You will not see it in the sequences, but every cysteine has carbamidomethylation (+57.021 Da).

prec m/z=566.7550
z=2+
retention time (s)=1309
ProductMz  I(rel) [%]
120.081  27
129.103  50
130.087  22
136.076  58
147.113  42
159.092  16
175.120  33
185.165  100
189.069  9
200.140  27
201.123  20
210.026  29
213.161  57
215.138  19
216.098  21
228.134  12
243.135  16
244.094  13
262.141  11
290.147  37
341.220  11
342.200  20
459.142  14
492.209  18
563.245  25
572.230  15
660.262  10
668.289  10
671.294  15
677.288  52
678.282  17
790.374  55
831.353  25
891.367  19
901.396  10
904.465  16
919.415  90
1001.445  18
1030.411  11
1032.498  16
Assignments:
y1 +K	147.113
y2 +D	262.141
y5 +ENY	668.289
y6 +Y	831.353
b2 +MG	189.069
y1-H2O	129.103
y1-NH3	130.087
Imm-Y	136.076
Ranked matches: {"MGIYENYDK": "secure, 99%"}
Formula: C50H73N11O17S; Monoisotopic mass: 1131.4907 Da; Bonds covered: 5 of 8; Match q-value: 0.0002; Observed mass: 1131.495 Da; Residues the ladder does not order: M1-G2, E5-Y7
Probable co-eluting peptide: VLELNASDDR/2 at m/z 566.29, with y1 175.120, b2 213.161, y2 290.147, b3 342.200, y5 563.245, y6 677.288, y7 790.374, y8 919.415, y9 1032.498

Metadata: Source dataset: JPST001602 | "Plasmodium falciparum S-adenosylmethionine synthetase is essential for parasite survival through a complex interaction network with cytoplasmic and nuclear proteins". The sample: organism: Plasmodium falciparum; strain: NF54; extract: streptavidin pull-down of biotinylated proteins; method: nanoLC-MS/MS Orbitrap Exploris 480 DDA positive mode. The peptides come from proteins digested with trypsin. Fragmentation was carried out by HCD.